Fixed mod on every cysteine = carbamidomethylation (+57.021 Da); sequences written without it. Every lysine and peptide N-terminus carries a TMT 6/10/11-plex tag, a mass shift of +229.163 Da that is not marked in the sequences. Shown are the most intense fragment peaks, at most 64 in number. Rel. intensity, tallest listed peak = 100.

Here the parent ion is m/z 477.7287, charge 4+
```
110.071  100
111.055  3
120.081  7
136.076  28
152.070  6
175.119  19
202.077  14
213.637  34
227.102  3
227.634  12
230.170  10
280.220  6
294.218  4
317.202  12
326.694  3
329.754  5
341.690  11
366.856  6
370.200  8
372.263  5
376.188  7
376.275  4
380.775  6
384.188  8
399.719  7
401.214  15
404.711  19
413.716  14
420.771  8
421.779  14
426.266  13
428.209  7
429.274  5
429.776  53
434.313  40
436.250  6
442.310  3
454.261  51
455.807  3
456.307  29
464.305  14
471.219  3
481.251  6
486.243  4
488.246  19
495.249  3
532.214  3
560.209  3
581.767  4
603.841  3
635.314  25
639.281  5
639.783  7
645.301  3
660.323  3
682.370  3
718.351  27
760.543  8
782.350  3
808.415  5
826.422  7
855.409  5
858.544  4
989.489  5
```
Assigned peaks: 175.12 = y(1) +R, 401.21 = y(3) +PE, 488.25 = y(4) +S, 635.31 = y(5) +F, 782.35 = y(6) +M(ox), 317.20 = b(1) +S, 454.26 = b(2) +H, 227.63 = b(2) 2+, 682.37 = b(4) +ID, 341.69 = b(4) 2+, 370.20 = b(5) 2+ +G, 826.42 = b(6) +S, 413.72 = b(6) 2+, 989.49 = b(7) +Y, 495.25 = b(7) 2+, 376.19 = b(8) 3+ +H, 384.19 = y(3)-NH3, 471.22 = y(4)-NH3, 718.35 = y(6)-CH4SO, 855.41 = y(7)-CH4SO, 436.25 = b(2)-H2O, 808.42 = b(6)-H2O, 404.71 = b(6)-H2O 2+, 486.24 = b(7)-H2O 2+, 426.27 = a(2), 227.10 = internal PE, 110.07 = immonium H, 120.08 = immonium F, 136.08 = immonium Y, 230.17 = whole tag
Match: SHIDGSYHM(ox)FSPER (near certain, 99%)
PTMs: oxidation on M9; Intensity explained: 58%; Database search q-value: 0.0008; Source protein: Queuine tRNA-ribosyltransferase (tgt, A0A1Z3W6U7)

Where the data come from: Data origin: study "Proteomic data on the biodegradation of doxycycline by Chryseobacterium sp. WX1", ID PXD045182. The sample material stems from Chryseobacterium sp. P567. Experimental condition: strain: WX1; material: cells; time: 24 h; medium: doxycycline degradation medium. The digestion used trypsin. How were the spectra acquired? On Orbitrap Exploris 480, using HCD.